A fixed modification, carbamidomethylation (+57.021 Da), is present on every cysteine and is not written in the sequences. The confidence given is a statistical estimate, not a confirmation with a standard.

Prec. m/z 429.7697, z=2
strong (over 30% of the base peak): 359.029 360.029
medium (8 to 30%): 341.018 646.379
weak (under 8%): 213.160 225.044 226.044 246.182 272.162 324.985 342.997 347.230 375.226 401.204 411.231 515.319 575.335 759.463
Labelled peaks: 213.16 (b2+); 246.18 (y2+); 375.23 (y3+); 575.34 (y4+); 646.38 (y5+); 759.46 (y6+)
Sequence: VLAK(lac)EVK [low]
Measured neutral mass: 857.525 Da

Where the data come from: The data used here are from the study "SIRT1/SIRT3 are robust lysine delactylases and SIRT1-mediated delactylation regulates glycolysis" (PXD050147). The sample comes from Homo sapiens. Sample details: strain: HepG2; material: cells; health: hepatoblastoma; genotype: SIRT1 knockout; extract: lysine lactylation peptide enrichment (pan anti-Kla). enzyme=trypsin. Precursors were fragmented using HCD; instrument: Q Exactive HF.